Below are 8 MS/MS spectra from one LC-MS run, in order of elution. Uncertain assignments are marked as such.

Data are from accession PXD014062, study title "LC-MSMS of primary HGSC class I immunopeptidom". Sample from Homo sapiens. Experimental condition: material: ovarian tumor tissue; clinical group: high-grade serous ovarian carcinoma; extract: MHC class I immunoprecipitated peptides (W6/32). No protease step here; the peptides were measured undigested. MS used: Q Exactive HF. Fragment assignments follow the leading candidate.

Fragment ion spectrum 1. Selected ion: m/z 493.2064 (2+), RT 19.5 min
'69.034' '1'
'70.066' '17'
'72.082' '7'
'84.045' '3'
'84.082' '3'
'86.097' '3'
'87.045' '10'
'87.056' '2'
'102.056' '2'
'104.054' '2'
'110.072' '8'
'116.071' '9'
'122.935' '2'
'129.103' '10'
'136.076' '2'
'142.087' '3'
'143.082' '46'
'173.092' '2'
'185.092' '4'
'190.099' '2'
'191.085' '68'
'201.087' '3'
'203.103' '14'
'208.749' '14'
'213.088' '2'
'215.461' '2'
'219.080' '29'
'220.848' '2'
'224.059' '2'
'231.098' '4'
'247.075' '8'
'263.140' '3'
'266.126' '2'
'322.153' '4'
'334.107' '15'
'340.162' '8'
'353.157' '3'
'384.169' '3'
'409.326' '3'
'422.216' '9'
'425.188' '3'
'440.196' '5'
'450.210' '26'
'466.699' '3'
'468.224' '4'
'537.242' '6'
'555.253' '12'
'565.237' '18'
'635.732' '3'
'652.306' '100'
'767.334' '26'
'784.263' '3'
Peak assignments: 203.103 -> y2, 340.162 -> y3, 468.224 -> y5, 555.253 -> y6, 652.306 -> y7, 767.334 -> y8, 384.169 -> y8(2+), 219.080 -> b2, 334.107 -> b3, 185.092 -> y2-H2O, 322.153 -> y3-H2O, 450.210 -> y5-H2O, 537.242 -> y6-H2O, 191.085 -> a2, 213.088 -> internal-DP, 247.075 -> internal-MD, 266.126 -> internal-GAH, 353.157 -> internal-SGAH, 70.066 -> Imm-P, 104.054 -> Imm-M, 110.072 -> Imm-H
Best candidate: SMDPSGAHPS - very high, 99%
Calculated mass: 984.3971 Da | Source protein: KH domain-containing, RNA-binding, signal transduction-associated protein 1 (KHDRBS1, Q07666) | Observed mass: 984.398 Da

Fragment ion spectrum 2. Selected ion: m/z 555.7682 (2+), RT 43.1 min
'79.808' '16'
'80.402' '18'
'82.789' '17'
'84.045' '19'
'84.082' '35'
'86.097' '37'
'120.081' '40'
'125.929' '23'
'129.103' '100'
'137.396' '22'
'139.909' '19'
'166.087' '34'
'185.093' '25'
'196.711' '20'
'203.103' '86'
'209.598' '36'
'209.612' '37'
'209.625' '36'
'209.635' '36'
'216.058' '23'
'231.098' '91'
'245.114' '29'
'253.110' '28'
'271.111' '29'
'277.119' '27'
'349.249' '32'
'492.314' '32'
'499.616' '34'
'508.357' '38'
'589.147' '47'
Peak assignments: none made
Best candidate: unknown
Observed mass: 1109.522 Da

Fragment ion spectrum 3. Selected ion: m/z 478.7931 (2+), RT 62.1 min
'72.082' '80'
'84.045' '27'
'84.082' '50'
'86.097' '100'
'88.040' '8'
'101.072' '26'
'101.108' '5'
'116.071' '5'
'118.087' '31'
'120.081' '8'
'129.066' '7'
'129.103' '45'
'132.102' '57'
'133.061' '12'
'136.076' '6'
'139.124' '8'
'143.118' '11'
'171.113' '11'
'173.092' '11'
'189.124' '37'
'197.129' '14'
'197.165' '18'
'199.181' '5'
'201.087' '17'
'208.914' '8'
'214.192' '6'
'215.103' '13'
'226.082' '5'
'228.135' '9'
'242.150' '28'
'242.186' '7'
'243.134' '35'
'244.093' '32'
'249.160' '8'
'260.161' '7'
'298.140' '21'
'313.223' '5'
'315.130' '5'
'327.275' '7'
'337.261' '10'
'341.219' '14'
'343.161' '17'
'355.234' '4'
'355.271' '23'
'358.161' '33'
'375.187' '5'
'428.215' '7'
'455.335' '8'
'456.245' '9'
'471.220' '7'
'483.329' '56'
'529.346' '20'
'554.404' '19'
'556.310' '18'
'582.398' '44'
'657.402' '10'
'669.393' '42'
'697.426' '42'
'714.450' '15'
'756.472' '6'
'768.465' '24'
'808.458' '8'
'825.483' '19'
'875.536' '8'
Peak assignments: 132.102 -> y1, 260.161 -> y2, 375.187 -> y3, 242.186 -> b2, 355.271 -> b3, 483.329 -> b5, 582.398 -> b6, 697.426 -> b7, 825.483 -> b8, 242.150 -> y2-H2O, 243.134 -> y2-NH3, 358.161 -> y3-NH3, 456.245 -> y4-H2O, 337.261 -> b3-H2O, 808.458 -> b8-NH3, 101.108 -> a1, 214.192 -> a2, 327.275 -> a3, 455.335 -> a5, 554.404 -> a6, 129.066 -> internal-GA, 143.118 -> internal-IG-CO, 171.113 -> internal-IG, 215.103 -> internal-VD, 228.135 -> internal-GAV, 244.093 -> internal-DQ, 341.219 -> internal-IGAV, 343.161 -> internal-VDQ, 355.234 -> internal-IIGA, 72.082 -> Imm-V, 84.045 -> Imm-Q-NH3, 84.082 -> Imm-K-NH3, 86.097 -> Imm-L/I, 88.040 -> Imm-D, 101.072 -> Imm-Q
Best candidate: KIIGAVDQI - very high, 99%
Calculated mass: 955.5702 Da | Source protein: Caveolae-associated protein 1 (CAVIN1, Q6NZI2) | Observed mass: 955.572 Da

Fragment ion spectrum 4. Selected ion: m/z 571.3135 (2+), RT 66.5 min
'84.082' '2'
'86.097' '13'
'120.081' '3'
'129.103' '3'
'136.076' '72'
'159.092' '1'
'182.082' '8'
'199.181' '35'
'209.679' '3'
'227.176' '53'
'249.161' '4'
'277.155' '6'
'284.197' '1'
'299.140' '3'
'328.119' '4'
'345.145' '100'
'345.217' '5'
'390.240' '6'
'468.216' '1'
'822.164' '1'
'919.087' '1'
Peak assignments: none made
Best candidate: no peptide assigned
Observed mass: 1140.612 Da

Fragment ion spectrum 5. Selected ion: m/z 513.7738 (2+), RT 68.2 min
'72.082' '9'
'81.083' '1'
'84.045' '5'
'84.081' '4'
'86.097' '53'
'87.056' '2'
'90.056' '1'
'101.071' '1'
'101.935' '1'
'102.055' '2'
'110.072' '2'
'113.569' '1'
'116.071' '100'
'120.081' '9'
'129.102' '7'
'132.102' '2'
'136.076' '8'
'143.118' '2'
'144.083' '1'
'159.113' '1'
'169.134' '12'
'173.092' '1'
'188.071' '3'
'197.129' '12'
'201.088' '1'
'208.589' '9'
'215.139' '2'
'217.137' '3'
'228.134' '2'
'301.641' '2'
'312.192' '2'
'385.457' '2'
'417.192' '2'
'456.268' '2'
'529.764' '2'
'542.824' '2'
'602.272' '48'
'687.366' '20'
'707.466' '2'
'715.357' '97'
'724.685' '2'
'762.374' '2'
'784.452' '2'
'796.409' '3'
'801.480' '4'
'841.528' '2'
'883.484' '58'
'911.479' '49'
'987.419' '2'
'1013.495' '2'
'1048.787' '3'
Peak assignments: 116.071 -> y1, 215.139 -> y2, 312.192 -> y3, 417.192 -> b3, 602.272 -> b5, 301.641 -> b5(2+), 715.357 -> b6, 911.479 -> b8, 197.129 -> y2-H2O, 687.366 -> a6, 883.484 -> a8, 228.134 -> internal-NL, 72.082 -> Imm-V, 84.045 -> Imm-E-H2O, 86.097 -> Imm-L/I, 87.056 -> Imm-N, 102.055 -> Imm-E
Best candidate: REMANLPVP - very high, 99%
Calculated mass: 1025.5328 Da | Source protein: Mitochondrial inner membrane protein OXA1L (OXA1L, Q15070) | Observed mass: 1025.533 Da

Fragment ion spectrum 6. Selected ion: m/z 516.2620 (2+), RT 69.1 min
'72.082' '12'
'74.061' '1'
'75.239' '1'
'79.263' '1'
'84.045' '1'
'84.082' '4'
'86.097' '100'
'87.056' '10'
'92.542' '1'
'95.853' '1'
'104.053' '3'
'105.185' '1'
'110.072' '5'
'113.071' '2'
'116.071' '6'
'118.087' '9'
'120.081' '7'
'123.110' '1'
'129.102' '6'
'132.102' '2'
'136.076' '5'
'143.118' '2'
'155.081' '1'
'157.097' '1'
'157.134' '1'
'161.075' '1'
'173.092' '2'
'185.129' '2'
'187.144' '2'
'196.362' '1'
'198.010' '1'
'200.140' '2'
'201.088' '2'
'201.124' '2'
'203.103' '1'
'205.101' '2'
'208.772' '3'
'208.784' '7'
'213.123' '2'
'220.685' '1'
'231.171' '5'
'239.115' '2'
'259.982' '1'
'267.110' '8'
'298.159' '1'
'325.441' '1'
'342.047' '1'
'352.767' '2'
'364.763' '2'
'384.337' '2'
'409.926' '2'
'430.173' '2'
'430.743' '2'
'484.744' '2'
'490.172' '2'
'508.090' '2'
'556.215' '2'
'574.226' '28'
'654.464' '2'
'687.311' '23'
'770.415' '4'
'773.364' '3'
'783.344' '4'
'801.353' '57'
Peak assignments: 118.087 -> y1, 231.171 -> y2, 267.110 -> b2, 430.173 -> b3, 574.226 -> b5, 687.311 -> b6, 801.353 -> b7, 556.215 -> b5-H2O, 783.344 -> b7-H2O, 239.115 -> a2, 773.364 -> a7, 72.082 -> Imm-V, 84.045 -> Imm-E-H2O, 86.097 -> Imm-L/I, 87.056 -> Imm-N, 110.072 -> Imm-H, 136.076 -> Imm-Y
Best candidate: HEYSGLNIV - very high, 99%
Calculated mass: 1030.5084 Da | Source protein: UBX domain-containing protein 2B (UBXN2B, Q14CS0) | Observed mass: 1030.509 Da

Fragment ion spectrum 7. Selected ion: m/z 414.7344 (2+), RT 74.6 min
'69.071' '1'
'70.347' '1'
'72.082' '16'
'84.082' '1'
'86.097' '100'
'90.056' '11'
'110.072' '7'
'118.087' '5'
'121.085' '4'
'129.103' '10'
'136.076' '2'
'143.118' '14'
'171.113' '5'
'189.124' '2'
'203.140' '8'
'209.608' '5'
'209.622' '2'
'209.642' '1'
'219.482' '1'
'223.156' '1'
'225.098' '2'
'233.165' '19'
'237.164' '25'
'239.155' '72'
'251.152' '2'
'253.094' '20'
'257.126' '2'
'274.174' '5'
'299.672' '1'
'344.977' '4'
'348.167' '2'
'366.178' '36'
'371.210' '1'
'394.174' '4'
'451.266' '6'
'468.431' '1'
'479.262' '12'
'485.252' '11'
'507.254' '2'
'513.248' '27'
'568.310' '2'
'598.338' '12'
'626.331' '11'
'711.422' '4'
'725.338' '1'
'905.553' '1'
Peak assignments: none made
Best candidate: no confident match
Observed mass: 827.454 Da

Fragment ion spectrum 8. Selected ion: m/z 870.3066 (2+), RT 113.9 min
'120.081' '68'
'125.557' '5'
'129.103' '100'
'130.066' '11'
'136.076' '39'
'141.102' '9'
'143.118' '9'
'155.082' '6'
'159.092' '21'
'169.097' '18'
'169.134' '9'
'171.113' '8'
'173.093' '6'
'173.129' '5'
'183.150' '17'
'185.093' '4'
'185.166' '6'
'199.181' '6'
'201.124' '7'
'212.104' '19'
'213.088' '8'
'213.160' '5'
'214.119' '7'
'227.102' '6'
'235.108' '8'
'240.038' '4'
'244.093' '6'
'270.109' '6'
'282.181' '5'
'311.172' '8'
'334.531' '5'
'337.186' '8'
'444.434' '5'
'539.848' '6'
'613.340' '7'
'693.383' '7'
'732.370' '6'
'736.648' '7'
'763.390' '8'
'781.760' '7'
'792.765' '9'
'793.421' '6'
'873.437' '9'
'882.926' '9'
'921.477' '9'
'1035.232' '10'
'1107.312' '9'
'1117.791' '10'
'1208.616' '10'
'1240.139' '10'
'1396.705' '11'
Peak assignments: none made
Best candidate: no confident match
Observed mass: 1738.599 Da